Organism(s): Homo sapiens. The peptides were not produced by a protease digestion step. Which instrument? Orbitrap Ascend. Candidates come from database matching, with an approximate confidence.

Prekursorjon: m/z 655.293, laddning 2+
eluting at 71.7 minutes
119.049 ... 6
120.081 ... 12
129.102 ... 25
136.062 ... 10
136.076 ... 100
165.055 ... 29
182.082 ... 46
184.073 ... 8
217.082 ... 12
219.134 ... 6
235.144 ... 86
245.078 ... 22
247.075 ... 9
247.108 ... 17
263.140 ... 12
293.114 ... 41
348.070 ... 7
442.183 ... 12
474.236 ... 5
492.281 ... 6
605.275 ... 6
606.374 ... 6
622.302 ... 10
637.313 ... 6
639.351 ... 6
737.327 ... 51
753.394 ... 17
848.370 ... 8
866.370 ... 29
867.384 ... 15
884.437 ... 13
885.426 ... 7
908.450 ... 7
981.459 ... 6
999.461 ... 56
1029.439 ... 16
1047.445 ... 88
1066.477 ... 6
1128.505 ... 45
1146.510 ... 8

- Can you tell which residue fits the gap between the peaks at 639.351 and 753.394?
  Peak-to-peak difference 114.043; matches asparagine (N), residue mass 114.043.

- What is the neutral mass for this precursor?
  1308.571 Da, where the mass equals 2 times (m/z − 1.00728).

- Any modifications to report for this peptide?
  Negative.

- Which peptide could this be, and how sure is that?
  YVKTFNMDEY [firm, 99%]

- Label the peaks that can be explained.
  182.08 y1, 1047.45 y8, 1146.51 y9, 263.14 b2, 492.28 b4, 639.35 b5, 753.39 b6, 884.44 b7, 999.46 b8, 1128.51 b9, 293.11 y2-H2O, 1029.44 y8-H2O, 981.46 b8-H2O, 235.14 a2, 217.08 int. DE-CO, 245.08 int. DE, 247.08 int. MD, 120.08 imm(F), 136.08 imm(Y)

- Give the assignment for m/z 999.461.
  m/z 999.461 is labelled b8, which refers to the first 8 residues (YVKTFNMD), charge 1+.

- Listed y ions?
  y1, y8 and y9.

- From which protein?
  Glucosamine-6-phosphate deaminase 1 (GNPDA1, P46926), residues 65 to 74; number of other genes with the same peptide: 1.

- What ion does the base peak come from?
  It is imm(Y) at m/z 136.076: the immonium ion of tyrosine.